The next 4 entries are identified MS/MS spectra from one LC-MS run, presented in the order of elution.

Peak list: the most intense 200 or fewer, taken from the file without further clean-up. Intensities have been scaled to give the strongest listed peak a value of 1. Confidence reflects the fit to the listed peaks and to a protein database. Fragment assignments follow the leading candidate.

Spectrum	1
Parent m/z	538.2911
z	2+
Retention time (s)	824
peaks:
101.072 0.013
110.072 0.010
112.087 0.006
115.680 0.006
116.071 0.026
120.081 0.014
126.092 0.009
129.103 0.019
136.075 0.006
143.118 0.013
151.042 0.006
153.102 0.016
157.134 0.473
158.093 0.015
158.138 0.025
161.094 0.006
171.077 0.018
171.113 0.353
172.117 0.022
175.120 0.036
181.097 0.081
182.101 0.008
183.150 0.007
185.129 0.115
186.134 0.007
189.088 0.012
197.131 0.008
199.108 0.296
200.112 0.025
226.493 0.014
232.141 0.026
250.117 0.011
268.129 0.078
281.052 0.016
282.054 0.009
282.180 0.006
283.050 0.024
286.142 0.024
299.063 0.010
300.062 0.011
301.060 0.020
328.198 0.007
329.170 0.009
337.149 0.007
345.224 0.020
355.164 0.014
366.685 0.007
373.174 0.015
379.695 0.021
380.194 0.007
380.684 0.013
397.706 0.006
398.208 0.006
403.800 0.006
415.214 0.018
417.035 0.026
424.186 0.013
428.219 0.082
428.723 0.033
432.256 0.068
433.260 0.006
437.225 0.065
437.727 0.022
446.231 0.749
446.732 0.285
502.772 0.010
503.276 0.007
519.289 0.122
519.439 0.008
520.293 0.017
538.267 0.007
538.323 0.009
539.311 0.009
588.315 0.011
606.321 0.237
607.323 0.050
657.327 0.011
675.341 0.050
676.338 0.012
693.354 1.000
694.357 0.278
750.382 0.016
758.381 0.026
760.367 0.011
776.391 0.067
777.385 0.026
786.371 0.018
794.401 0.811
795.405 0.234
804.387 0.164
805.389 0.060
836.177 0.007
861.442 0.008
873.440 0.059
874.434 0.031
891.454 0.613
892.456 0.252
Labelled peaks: 693.354 [y7] | 794.401 [y8] | 446.231 [y9^2] | 891.454 [y9] | 157.134 [a2] | 171.113 [internal LG] | 199.108 [internal PT] | 446.732 [y9^2 M+1] | 694.357 [y7 M+1] | 892.456 [y9 M+1] | 606.321 [y6] | 795.405 [y8 M+1] | 519.289 [y5] | 185.129 [b2] | 181.097 [internal PT-18] | 268.129 [internal PTS-18] | 432.256 [y4] | 776.391 [y8-18] | 437.225 [y9-18^2] | 873.440 [y9-18] | 607.323 [y6 M+1] | 675.341 [y7-18] | 175.120 [y1] | 232.141 [y2] | 200.112 [internal PT M+1] | 158.138 [a2 M+1] | 286.142 [internal PTS] | 172.117 [internal LG M+1] | 437.727 [y9-18^2 M+1] | 345.224 [y3] | 171.077 [internal TS-18] | 520.293 [y5 M+1] | 158.093 [y1-17] | 373.174 [internal PTSS] | 143.118 [internal LG-28] | 189.088 [internal TS] | 676.338 [y7-18 M+1] | 588.315 [y6-18] | 502.772 [y10^2] | 182.101 [internal PT-18 M+1] | 328.198 [y3-17] | 186.134 [b2 M+1] | 503.276 [y10^2 M+1] | 161.094 [internal TS-28] | 433.260 [y4 M+1] | 397.706 [y8^2] | 398.208 [y8^2 M+1] | 282.180 [b3] | 112.087 [imm. R-17]
Peptide: ALPTSSSSLGR
Chance of being right: 99%
Theoretical neutral mass: 1074.5669 Da
Share of listed intensity explained: 88%
Bond coverage: 10 of 10
Protein match: DNA replication licensing factor MCM4 (MCM4, P30665)
Species: Saccharomyces cerevisiae
Precursor neutral mass: 1074.568 Da
Order taken from the database: none

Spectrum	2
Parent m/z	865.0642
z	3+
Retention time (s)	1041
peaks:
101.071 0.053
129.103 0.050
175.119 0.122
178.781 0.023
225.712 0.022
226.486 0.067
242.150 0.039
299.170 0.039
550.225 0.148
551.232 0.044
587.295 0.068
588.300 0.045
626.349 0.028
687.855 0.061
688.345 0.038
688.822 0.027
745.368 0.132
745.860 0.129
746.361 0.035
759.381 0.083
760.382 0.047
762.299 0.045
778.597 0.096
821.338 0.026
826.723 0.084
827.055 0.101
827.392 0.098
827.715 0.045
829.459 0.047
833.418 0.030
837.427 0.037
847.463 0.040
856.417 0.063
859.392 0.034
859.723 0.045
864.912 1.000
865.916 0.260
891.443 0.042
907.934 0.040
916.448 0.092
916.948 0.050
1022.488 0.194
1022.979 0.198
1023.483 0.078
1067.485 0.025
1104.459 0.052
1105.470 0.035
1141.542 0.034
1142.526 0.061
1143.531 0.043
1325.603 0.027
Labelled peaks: 1022.488 [y17^2] | 550.225 [b4] | 745.368 [y12^2] | 175.119 [y1] | 827.055 [y20^3 M+1] | 827.392 [y20^3 M+2] | 916.448 [y15^2] | 826.723 [y20^3] | 687.855 [y11^2] | 101.071 [imm. Q] | 1104.459 [b9] | 916.948 [y15^2 M+1] | 762.299 [b6] | 859.723 [precursor-17^3 M+1] | 551.232 [b4 M+1] | 907.934 [y15-17^2] | 1105.470 [b9 M+1] | 859.392 [precursor-17^3]
Peptide: DRYDPDQVDDREQQELSLSER
Chance of being right: 90%
Theoretical neutral mass: 2592.1688 Da
Share of listed intensity explained: 33%
Bond coverage: 6 of 20
Protein match: DNA replication licensing factor MCM2 (MCM2, P29469)
Species: Saccharomyces cerevisiae
Precursor neutral mass: 2592.171 Da
Order taken from the database: R2-D4, P5-D6, Q7-D9, R11-E20

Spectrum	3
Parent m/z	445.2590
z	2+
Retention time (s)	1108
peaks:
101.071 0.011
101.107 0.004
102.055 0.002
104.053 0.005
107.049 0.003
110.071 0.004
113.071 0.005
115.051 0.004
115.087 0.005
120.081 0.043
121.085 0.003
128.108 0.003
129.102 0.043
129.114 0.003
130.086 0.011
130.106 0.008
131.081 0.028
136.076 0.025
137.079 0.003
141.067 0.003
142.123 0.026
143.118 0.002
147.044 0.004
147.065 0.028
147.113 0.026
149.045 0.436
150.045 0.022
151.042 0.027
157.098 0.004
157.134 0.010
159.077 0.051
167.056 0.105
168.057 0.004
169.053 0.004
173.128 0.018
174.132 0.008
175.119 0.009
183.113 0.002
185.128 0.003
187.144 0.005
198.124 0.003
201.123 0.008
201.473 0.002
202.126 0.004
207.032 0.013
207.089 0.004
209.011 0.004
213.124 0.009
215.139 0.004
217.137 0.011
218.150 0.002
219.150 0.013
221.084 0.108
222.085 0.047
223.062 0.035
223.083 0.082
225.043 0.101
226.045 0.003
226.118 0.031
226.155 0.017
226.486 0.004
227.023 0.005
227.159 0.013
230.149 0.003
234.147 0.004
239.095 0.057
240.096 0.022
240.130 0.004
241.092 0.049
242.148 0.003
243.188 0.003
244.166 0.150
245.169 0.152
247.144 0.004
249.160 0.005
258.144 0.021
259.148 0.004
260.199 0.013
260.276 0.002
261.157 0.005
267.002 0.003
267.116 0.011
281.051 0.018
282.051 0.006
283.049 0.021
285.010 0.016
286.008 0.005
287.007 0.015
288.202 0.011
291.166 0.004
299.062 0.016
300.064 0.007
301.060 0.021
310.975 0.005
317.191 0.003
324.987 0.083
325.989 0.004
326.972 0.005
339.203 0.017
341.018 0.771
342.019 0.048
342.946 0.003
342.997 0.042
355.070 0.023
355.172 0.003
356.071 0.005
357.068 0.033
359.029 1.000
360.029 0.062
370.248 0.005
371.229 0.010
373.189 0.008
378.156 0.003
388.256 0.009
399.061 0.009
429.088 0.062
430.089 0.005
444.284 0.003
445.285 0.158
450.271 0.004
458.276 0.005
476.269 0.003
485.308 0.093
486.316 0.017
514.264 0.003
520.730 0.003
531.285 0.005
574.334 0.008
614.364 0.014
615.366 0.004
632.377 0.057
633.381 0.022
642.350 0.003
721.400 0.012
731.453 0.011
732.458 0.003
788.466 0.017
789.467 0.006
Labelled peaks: 485.308 [y4] | 632.377 [y5] | 159.077 [b2] | 129.102 [y1-18] | 120.081 [imm. F] | 131.081 [a2] | 147.113 [y1] | 633.381 [y5 M+1] | 258.144 [b3] | 486.316 [y4 M+1] | 788.466 [y7] | 260.199 [y2] | 101.071 [imm. Q] | 130.086 [y1-17] | 731.453 [y6] | 371.229 [y3-17] | 388.256 [y3] | 130.106 [y1-18 M+1] | 789.467 [y7 M+1] | 370.248 [y3-18] | 259.148 [b3 M+1] | 101.107 [imm. K] | 732.458 [y6 M+1] | 121.085 [imm. F M+1] | 230.149 [a3] | 141.067 [b2-18]
Peptide: TGVFPQLK
Chance of being right: 90%
Theoretical neutral mass: 888.5069 Da
Share of listed intensity explained: 11%
Bond coverage: 7 of 7
Protein match: DNA replication licensing factor MCM2 (MCM2, P29469)
Species: Saccharomyces cerevisiae
Precursor neutral mass: 888.503 Da
Order taken from the database: none

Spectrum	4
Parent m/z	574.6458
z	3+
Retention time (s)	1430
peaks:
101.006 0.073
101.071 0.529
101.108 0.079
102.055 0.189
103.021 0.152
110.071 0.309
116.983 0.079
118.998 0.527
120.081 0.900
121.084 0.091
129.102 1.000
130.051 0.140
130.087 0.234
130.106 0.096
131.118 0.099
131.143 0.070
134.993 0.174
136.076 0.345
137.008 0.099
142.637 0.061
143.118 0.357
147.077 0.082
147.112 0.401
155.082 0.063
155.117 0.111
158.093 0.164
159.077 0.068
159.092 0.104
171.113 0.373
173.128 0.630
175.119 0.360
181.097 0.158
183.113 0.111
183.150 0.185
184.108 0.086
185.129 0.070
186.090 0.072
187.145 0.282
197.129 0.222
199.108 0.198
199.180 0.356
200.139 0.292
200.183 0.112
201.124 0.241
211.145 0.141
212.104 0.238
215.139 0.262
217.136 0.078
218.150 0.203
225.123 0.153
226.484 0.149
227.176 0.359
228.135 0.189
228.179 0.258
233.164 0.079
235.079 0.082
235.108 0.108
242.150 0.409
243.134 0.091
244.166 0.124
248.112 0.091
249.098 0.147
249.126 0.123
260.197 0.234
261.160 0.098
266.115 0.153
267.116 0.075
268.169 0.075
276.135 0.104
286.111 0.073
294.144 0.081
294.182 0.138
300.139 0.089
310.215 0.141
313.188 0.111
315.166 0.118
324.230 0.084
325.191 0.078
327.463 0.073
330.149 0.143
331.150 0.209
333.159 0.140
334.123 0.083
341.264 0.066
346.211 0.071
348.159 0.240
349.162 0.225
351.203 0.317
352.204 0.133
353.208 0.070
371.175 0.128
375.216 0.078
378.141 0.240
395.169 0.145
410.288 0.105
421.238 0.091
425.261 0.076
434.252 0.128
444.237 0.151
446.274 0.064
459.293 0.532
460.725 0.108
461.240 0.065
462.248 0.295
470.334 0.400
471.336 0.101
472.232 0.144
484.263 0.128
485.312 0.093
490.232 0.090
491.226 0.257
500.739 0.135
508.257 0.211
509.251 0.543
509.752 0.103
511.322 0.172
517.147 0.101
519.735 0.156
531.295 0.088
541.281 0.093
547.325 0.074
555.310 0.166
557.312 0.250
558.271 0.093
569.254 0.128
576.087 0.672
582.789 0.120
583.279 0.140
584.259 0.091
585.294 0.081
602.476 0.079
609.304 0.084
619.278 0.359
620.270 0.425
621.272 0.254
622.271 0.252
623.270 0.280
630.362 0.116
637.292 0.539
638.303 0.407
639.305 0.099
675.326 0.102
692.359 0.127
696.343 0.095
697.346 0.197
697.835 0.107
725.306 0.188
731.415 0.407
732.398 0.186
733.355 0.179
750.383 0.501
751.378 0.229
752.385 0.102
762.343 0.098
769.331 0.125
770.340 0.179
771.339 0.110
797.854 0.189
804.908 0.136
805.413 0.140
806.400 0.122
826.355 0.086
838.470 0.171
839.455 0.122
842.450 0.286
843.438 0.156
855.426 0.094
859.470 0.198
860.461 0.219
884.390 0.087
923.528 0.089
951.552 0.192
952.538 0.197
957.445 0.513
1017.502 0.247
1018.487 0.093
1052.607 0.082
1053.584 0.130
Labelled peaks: 129.102 [y1-18] | 637.292 [b5] | 101.071 [a1] | 750.383 [b6] | 620.270 [b5-17] | 731.415 [y6] | 147.112 [y1] | 470.334 [y4] | 619.278 [b5-18] | 110.071 [imm. H] | 842.450 [y7-17] | 187.145 [y3^2] | 491.226 [b4-17] | 621.272 [b5-17 M+1] | 378.141 [b3-17] | 130.087 [y1-17] | 260.197 [y2] | 508.257 [b4] | 859.470 [y7] | 102.055 [imm. E] | 733.355 [b6-17] | 249.098 [b2-17] | 395.169 [b3] | 371.175 [internal C[Carbamidomethyl]PL] | 630.362 [y5] | 675.326 [b11^2] | 471.336 [y4 M+1] | 130.106 [y1-18 M+1] | 421.238 [y7-18^2] | 248.112 [b2-18] | 490.232 [b4-18] | 609.304 [a5] | 324.230 [internal PLL] | 101.108 [imm. K]
Peptide: QHELEILQTC[Carbamidomethyl]PLLK
Chance of being right: 99%
Theoretical neutral mass: 1720.9182 Da
Share of listed intensity explained: 26%
Bond coverage: 11 of 13
Protein match: Protein DIA2 (DIA2, Q08496)
Species: Saccharomyces cerevisiae
Precursor neutral mass: 1720.916 Da
Order taken from the database: Q1-E3

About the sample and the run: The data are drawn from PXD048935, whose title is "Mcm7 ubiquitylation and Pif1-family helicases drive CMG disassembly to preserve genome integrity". The sample originates from Saccharomyces cerevisiae. The study asks which proteins partner with the F-box protein Dia2 of the SCF-Dia2 ubiquitin ligase in budding yeast, and which partners depend on the Dia2 TPR domain. Protein A-tagged Dia2 or Dia2∆TPR was immunoprecipitated from S-phase cell extracts. Controls were TAP tag alone and TAP-tagged Sld5 of the CMG helicase. Conditions of this sample: strain: W303 background; material: cell extract immunoprecipitate; time: mid S-phase; extract: IgG immunoprecipitation, gel lane cut into 40 slices. For digestion, trypsin was used. Tandem mass spectra were obtained on Orbitrap Exploris 480.